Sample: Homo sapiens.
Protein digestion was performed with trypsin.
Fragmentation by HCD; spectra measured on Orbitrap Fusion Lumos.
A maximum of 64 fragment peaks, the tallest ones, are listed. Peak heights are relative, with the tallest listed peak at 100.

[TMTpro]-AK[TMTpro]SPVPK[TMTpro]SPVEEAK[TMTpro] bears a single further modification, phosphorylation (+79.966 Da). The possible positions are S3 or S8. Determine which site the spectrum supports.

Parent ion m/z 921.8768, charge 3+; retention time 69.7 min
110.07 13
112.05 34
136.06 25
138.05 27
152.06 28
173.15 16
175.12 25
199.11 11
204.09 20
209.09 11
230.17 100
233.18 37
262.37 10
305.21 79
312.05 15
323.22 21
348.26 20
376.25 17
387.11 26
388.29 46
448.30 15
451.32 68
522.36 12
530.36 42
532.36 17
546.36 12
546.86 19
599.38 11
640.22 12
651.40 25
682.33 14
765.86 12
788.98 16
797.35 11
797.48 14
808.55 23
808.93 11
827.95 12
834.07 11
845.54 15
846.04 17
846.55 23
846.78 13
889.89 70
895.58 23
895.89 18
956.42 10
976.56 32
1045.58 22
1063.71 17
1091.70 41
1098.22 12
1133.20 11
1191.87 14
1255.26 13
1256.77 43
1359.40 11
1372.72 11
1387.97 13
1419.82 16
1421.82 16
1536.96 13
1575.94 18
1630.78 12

The answer is S8, corresponding to [TMTpro]-AK[TMTpro]SPVPK[TMTpro]S[Phospho]PVEEAK[TMTpro]. Compatible with b3(2+) at 448.30, b3 at 895.58 and b5 at 1091.70: S8. Not compatible: S3.

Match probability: 0.99
Assignments:
305.21  tag ion
348.26  a1
376.25  b1
448.30  b3(2+)
451.32  y1
522.36  y2
546.36  b5(2+)
651.40  y3
808.55  b2
845.54  b8-H3PO4(2+)
846.04  b8-H3PO4(2+) isotope
846.55  b8-H3PO4(2+) 2nd isotope
895.58  b3
976.56  y6
1045.58  y7-H3PO4
1063.71  a5
1091.70  b5